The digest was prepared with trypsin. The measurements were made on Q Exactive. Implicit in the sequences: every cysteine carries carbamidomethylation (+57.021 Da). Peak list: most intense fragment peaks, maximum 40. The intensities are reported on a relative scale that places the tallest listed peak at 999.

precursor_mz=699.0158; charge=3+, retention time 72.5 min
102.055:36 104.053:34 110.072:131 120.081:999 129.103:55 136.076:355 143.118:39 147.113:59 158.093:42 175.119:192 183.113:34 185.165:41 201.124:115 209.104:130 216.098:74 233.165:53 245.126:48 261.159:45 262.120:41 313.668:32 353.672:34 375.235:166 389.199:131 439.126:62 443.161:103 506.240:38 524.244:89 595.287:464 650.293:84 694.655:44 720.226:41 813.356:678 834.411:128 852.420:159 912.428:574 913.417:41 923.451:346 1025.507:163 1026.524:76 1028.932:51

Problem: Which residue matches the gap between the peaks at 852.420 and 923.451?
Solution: Gap of 71.031 observed, consistent with residue mass 71.037 for alanine (A).

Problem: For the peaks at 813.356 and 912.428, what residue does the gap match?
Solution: A gap of 99.072 fits valine (V), residue mass 99.068.

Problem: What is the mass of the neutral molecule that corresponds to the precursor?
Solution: Computed: 2094.026 Da. Method: (m/z − 1.00728) × 3.

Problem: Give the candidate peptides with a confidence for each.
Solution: HASLDALSGAFLVYCDLSR
Probability correct: 99%
Other contenders: none

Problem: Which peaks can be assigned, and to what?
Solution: y1+ 175.119, y3+ 375.235, y5+ 650.293, y6+ 813.356, y7+ 912.428, y8+ 1025.507, b2+ 209.104, b5+ 524.244, b6+ 595.287, b9+ 852.420, b10+ 923.451, y1-NH3+ 158.093, y2-NH3+ 245.126, b5-H2O+ 506.240, b8-H2O++ 389.199, b9-H2O+ 834.411, internal-SL-H2O 183.113, internal-SL 201.124, internal-SGA 216.098, internal-FL-CO 233.165, internal-FL 261.159, internal-YCD 439.126, H immonium 110.072, F immonium 120.081, Y immonium 136.076

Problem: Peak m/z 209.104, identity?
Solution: At m/z 209.104 the ion is b2+, which denotes the first 2 residues (HA), charge 1+.

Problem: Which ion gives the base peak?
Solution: m/z 120.081 represents F immonium, namely the immonium ion of phenylalanine.

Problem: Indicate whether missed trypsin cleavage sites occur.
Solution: Zero.

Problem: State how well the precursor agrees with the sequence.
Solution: Against the calculated m/z of 699.0141, the error is +2.5 ppm.